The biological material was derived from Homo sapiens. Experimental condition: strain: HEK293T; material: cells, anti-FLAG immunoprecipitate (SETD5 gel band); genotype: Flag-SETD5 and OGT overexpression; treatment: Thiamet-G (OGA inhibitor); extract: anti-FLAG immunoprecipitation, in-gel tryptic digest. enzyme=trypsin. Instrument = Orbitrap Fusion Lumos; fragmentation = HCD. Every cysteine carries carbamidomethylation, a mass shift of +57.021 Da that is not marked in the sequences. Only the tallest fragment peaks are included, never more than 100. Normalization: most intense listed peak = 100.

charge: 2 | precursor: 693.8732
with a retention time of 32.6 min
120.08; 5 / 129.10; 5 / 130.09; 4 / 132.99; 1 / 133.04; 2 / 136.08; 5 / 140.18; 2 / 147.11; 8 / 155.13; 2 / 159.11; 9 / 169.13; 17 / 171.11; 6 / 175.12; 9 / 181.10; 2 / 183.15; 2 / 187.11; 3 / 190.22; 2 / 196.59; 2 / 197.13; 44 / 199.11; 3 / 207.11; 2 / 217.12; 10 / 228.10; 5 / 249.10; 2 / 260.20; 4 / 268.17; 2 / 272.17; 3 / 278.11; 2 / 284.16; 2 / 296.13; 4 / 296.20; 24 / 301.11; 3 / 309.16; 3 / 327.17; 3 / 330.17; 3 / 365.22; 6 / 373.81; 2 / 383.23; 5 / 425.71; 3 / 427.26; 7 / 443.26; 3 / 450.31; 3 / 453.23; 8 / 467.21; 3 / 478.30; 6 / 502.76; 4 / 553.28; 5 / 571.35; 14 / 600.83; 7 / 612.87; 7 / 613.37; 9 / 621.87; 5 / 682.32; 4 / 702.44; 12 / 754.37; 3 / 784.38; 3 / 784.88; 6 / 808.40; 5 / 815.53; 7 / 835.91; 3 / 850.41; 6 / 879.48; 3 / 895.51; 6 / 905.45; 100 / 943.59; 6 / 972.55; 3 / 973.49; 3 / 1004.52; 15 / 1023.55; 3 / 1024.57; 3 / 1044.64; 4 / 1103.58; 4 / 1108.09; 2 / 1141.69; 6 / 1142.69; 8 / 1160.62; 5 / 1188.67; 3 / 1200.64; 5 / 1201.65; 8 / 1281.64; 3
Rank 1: SVPVVPSFVANDR
Match confidence: very strong, 99%
Modifications: none
Elemental formula: C62H99N17O19
Explained intensity: 41%
Bonds covered: 6 of 12
Protein match: E3 ubiquitin-protein ligase TTC3 (TTC3, P53804)
Residues: 1364-1376
Stretches of unproven order: S1-V2, S7-D12
Peaks accounted for: 120.08 [imm. F], 159.11 [a2], 175.12 [y1], 187.11 [b2], 284.16 [b3], 296.20 [VPV internal], 301.11 [AND internal], 365.22 [b4-H2O], 383.23 [b4], 453.23 [y8^2], 502.76 [y9^2], 600.83 [y11^2], 808.40 [y7], 905.45 [y8], 1004.52 [y9], 1103.58 [y10], 1200.64 [y11], 1201.65 [y11 isotope]